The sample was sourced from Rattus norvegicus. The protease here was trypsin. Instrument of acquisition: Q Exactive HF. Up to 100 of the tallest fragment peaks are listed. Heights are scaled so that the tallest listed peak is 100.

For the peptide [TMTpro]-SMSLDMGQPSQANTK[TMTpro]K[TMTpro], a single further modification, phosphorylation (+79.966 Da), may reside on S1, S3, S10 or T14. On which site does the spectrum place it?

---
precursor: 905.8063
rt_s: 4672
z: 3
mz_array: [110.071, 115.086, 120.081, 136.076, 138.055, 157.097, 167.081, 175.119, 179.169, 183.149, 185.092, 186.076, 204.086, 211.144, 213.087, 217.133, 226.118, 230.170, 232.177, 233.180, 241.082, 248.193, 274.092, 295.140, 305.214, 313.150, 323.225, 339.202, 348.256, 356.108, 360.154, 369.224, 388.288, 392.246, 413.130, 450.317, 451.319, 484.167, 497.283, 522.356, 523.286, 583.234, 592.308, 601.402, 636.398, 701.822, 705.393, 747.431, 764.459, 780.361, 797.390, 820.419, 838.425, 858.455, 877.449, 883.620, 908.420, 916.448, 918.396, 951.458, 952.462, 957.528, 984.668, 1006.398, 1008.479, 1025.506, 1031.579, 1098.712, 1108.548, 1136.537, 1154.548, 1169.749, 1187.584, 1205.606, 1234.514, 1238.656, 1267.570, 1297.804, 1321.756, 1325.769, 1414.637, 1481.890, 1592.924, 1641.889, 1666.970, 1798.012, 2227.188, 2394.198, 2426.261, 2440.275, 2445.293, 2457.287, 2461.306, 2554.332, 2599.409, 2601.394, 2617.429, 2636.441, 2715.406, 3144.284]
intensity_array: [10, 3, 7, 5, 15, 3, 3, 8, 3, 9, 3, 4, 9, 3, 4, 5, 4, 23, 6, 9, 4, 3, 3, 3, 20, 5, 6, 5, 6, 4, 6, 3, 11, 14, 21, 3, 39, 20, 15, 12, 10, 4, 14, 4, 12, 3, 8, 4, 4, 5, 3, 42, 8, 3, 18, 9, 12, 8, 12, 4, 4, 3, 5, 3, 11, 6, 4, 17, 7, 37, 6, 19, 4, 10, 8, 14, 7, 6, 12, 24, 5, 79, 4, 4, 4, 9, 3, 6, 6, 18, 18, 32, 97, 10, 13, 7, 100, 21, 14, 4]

Checked against b1 at 392.246 and b2 at 523.286: S3 fits, no fit for S1. The site that agrees with b5 at 918.396, y8 at 1481.890 and y11 at 1798.012 is S3 and not S10. For y4 at 1098.712, y5 at 1169.749 and y8 at 1481.890, S3 gives a match and placement on T14 gives none. Modification site S3, peptide [TMTpro]-SMS[Phospho]LDMGQPSQANTK[TMTpro]K[TMTpro].

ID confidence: 99%
Interpreted peaks:
ion	m/z
QPS-18 internal	295.140
whole tag	305.214
QPS internal	313.150
b1	392.246
y1	451.319
b2	523.286
b3-98	592.308
b4-98	705.393
b5-98	820.419
y2	883.620
b5	918.396
b6-98	951.458
b6-98 M+1	952.462
y3	984.668
b7-98	1008.479
y4	1098.712
b8-98	1136.537
y5	1169.749
b8	1234.514
y6	1297.804
y8	1481.890
y9-17	1592.924
y10	1666.970
y11	1798.012
p	2715.406